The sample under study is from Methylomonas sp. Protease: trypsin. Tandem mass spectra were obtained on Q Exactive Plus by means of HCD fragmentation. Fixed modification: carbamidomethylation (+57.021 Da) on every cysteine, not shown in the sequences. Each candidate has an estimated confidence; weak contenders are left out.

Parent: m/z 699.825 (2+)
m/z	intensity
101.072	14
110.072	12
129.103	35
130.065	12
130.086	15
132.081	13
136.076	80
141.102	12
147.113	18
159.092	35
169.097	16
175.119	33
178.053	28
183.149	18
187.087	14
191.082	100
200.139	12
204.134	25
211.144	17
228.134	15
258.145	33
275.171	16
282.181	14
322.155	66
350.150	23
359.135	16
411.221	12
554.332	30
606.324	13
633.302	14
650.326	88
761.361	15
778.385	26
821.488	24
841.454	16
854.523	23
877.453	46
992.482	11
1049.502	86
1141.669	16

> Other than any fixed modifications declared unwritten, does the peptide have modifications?
No modifications to list.

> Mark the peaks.
  650.326 y5
  1049.502 y9
  136.076 Y immonium
  322.155 a2
  877.453 y7
  159.092 W immonium
  175.119 y1
  778.385 y6
  350.150 b2
  359.135 int. WGD
  228.134 int. VQ
  761.361 y6-NH3
  633.302 y5-NH3
  101.072 Q immonium
  200.139 int. VQ-CO
  992.482 y8

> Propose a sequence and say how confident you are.
YWGDVQPTYNR
ID confidence: almost certain, 99%

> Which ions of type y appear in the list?
y1, y5, y6, y7, y8 and y9.

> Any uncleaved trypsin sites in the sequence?
Count: 0.

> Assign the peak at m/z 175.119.
m/z 175.119 is y1: the last residue (R), charge 1+.